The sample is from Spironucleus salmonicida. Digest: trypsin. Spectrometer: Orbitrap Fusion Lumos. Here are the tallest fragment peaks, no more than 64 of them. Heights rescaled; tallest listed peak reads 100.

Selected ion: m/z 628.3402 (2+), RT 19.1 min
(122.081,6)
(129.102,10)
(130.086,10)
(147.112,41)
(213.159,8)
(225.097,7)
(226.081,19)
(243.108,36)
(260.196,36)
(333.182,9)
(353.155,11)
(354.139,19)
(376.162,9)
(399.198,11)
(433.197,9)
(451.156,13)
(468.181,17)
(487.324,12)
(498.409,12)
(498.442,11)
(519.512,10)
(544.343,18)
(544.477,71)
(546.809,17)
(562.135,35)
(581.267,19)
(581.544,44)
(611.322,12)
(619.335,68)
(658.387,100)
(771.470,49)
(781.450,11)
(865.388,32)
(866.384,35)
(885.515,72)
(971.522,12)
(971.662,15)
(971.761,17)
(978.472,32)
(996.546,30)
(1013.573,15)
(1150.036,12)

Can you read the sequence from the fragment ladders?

With m/z 628.3402 and charge 2+, the precursor has a neutral mass of 1254.666 Da.

y series | from C-terminus | start H2O + H+ (19.018):
y1 147.112: +128.094 = K
y2 260.196: +113.084 = L/I
y4 487.324: +227.128 = possibly A + R, or L/I + N, or Q + V
y5 544.343: +57.019 = G
y6 658.387: +114.044 = N
y7 771.470: +113.083 = L/I
y8 885.515: +114.045 = N
y9 1013.573: +128.058 = Q
Delta (MH+ - last y): 242.10 = possibly N + Q

Partial sequence: [gap 242.10]QNLNG[gap 227.128]LK. Read L as L or I.

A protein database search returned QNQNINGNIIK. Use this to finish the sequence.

Gap 242.10 -> QN (242.102)
Gap 227.128 -> NI (227.127)
Total: 1254.668 Da calculated, 1254.666 Da from the precursor.

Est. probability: 0.99
Marked peaks:
mz,ion
129.102,y(1)-H2O
130.086,y(1)-NH3
147.112,y(1)
225.097,b(2)-H2O
226.081,b(2)-NH3
243.108,b(2)
260.196,y(2)
353.155,b(3)-H2O
354.139,b(3)-NH3
399.198,int(NING)
468.181,b(4)-NH3
487.324,y(4)
544.343,y(5)
581.267,b(5)-NH3
619.335,precursor-H2O++
658.387,y(6)
771.470,y(7)
865.388,b(8)-H2O
866.384,b(8)-H2O M+1
885.515,y(8)
978.472,b(9)-H2O
996.546,y(9)-NH3
1013.573,y(9)